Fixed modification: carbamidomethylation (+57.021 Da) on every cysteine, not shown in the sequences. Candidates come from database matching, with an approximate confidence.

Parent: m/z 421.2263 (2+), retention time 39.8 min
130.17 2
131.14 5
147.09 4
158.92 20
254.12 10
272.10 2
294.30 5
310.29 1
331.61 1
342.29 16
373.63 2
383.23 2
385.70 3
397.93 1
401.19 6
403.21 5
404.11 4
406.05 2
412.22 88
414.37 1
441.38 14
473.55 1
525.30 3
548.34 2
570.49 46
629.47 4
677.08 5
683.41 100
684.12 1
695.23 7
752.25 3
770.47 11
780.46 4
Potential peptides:
#1 ASLEFFK - secure, 99%
Error: -0.1 ppm
Cleavages seen: 6 of 6
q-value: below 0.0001
Observed mass: 840.438 Da
Order not shown by the fragments: none
What each peak is:
| m/z | ion |
|---|---|
| 683.41 | y5+ |
| 412.22 | p-H2O++ |
| 570.49 | y4+ |
| 158.92 | b2+ |
| 342.29 | y5++ |
| 441.38 | y3+ |
| 770.47 | y6+ |
| 254.12 | b3-H2O+ |
| 695.23 | b6+ |
| 401.19 | b4+ |
| 294.30 | y2+ |
| 131.14 | a2+ |
| 147.09 | y1+ |
| 385.70 | y6++ |
| 272.10 | b3+ |
| 548.34 | b5+ |
| 383.23 | b4-H2O+ |
| 130.17 | y1-NH3+ |

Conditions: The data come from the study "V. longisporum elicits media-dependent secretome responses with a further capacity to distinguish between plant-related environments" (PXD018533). Sample species: Verticillium longisporum. Recorded for this sample: strain: Vl43; material: culture supernatant (exoproteome); medium: simulated xylem medium; time: 4 days in test medium after 4 days pre-culture. Digested with trypsin. Acquisition: CID on LTQ Orbitrap Velos. Low-resolution MS/MS; allow 0.5 m/z on fragment masses.